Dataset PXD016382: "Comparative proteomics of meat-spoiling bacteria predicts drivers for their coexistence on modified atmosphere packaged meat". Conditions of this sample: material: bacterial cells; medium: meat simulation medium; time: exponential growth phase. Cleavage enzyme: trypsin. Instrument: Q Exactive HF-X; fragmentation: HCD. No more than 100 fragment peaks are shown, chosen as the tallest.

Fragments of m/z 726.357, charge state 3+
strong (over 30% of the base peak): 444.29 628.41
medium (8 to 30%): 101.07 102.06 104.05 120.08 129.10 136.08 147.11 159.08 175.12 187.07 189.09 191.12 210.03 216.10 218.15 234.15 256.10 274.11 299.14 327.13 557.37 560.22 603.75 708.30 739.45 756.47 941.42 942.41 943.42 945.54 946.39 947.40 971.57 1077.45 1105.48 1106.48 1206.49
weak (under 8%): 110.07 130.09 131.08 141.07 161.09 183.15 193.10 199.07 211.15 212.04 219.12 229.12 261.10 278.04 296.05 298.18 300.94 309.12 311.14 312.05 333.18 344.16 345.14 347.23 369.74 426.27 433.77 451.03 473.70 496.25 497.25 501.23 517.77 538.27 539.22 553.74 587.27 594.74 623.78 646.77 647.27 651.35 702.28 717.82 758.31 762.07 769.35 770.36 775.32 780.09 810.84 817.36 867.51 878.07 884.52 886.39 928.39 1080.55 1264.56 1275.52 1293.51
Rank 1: TSFNHTEEMESQQALPLSK [0.99]
Modifications: none | Formula: C92H145N25O34S | Theoretical neutral mass: 2176.0106 Da | Explained intensity: 50% | Bond coverage: 14 of 18 | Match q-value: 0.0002 | Protein: DNA repair protein RadA (radA, A0A1D2KGY7) | Taxon: Brochothrix thermosphacta
Peak identities: 147.11 y1; 234.15 y2; 347.23 y3; 444.29 y4; 557.37 y5; 628.41 y6; 756.47 y7; 884.52 y8; 971.57 y9; 189.09 b2; 587.27 b5; 817.36 b7; 473.70 b8(2+); 1077.45 b9; 539.22 b9(2+); 1206.49 b10; 603.75 b10(2+); 1293.51 b11; 647.27 b11(2+); 775.32 b13(2+); 810.84 b14(2+); 129.10 y1-18; 130.09 y1-17; 426.27 y4-18; 739.45 y7-17; 369.74 y7-18(2+); 867.51 y8-17; 433.77 y8-18(2+); 928.39 b8-18; 594.74 b10-18(2+); 1275.52 b11-18; 702.28 b12-18(2+); 161.09 a2; 183.15 internal-LP-28; 211.15 internal-LP; 216.10 internal-SQ; 261.10 internal-EM; 298.18 internal-PLS; 344.16 internal-SQQ; 101.07 immonium Q; 102.06 immonium E; 104.05 immonium M; 110.07 immonium H; 120.08 immonium F
Looks chimeric with: ADSAYGDSWYDAK (2+), giving 187.07 b2; 218.15 y2; 274.11 b3; 333.18 y3; 345.14 b4; 496.25 y4; 941.42 y8